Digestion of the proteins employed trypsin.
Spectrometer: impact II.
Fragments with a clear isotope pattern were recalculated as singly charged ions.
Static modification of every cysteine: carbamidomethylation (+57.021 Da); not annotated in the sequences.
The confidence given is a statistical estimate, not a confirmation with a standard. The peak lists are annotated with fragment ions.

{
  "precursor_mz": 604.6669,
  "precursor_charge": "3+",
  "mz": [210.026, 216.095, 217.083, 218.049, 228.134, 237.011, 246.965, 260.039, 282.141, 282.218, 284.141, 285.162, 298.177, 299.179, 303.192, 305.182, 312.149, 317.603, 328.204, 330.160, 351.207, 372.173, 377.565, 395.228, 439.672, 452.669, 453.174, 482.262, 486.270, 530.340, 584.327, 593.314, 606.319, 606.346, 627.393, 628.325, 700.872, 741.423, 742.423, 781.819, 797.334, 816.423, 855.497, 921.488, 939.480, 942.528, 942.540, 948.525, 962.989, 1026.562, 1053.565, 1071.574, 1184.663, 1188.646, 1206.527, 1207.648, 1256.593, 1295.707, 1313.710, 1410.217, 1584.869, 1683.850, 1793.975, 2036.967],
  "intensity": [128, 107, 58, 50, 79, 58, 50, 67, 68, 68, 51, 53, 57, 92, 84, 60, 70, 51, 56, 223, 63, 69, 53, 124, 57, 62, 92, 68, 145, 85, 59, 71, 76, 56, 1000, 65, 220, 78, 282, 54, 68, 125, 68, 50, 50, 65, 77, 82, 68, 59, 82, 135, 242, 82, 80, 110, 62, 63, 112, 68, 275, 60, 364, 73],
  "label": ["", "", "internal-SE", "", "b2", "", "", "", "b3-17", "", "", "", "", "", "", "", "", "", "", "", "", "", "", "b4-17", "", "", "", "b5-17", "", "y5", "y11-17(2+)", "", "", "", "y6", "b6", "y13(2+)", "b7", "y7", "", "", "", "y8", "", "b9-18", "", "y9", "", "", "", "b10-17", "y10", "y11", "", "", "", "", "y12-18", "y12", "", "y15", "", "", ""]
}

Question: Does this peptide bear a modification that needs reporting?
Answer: The answer is no.

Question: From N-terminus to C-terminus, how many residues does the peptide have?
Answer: 17 residues.

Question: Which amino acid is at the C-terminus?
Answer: R, that is, arginine.

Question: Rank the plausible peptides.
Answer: {"QVALSEIESLDPGAVKR": "99%"}

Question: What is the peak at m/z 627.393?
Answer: mz=627.393; ion=y6; description=the last 6 residues (PGAVKR), charge 1+

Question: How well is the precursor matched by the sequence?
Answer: Against the calculated m/z of 604.6669, the error is 0.0 ppm.

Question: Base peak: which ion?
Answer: That's y6 at m/z 627.393, in other words the last 6 residues (PGAVKR), charge 1+.